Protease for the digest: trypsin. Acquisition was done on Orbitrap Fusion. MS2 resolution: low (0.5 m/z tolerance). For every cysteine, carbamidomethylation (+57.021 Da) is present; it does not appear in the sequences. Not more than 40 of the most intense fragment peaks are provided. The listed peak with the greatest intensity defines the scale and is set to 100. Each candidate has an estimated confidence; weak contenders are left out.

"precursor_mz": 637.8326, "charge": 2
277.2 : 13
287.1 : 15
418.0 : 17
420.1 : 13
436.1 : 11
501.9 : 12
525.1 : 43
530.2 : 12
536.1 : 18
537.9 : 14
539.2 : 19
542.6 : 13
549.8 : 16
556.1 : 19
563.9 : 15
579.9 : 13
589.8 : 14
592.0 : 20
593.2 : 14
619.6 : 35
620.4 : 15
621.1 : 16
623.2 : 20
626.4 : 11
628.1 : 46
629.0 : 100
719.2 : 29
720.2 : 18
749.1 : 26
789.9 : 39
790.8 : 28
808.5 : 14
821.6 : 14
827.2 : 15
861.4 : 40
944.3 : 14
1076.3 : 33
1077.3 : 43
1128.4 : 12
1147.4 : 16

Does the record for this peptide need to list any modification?
No modification to report.

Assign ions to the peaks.
y4	418.0
y7 +EAT	719.2
y8 +A	789.9
y9 +A	861.4
y11 +SQ	1076.3
b6	556.1
b12	1128.4
b6-NH3 or y11++	539.2
precursor-H2O++	629.0

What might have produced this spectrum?
  VVSQAAEATEAAK	high